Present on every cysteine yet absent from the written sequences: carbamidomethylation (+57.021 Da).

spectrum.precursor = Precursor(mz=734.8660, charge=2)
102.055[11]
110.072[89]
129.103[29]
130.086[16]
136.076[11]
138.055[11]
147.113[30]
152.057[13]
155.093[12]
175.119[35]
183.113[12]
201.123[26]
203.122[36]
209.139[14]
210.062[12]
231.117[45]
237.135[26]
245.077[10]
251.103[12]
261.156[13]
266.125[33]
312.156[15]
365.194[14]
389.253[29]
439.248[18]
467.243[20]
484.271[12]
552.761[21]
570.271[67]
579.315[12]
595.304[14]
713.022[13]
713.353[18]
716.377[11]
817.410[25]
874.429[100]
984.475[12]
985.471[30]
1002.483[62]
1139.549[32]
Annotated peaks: y_8 at 874.429, imm. H at 110.072, y_10²⁺ at 570.271, y_9 at 1002.483, b_2 at 231.117, a_2 at 203.122, y_1 at 175.119, internal-HQ at 266.125, y_10 at 1139.549, y_9-NH3 at 985.471, y_3 at 389.253, internal-VH at 237.135, y_7 at 817.410, b_4 at 467.243, a_4 at 439.248, b_5 at 595.304, internal-VH-CO at 209.139, internal-VHQ at 365.194, y_9-H2O at 984.475, imm. E at 102.055, internal-ED at 245.077
Candidate peptides:
1. MVVHQGPSEDLTR: almost certain, 99%
Molecular formula: C61H101N19O21S
Theoretical neutral mass: 1467.7140 Da
Error: +2.3 ppm
Intensity explained: 71%
Bond coverage: 7 of 12
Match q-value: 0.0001
Source protein: FERM domain-containing protein (tln-1, G5EGK1)
Location: 844-856
Organism: Caenorhabditis elegans

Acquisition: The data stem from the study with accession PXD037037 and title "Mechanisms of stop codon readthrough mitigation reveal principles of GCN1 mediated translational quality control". Species listed for the study: Caenorhabditis elegans and Homo sapiens. The digestion used trypsin. Acquired on Q Exactive HF with HCD.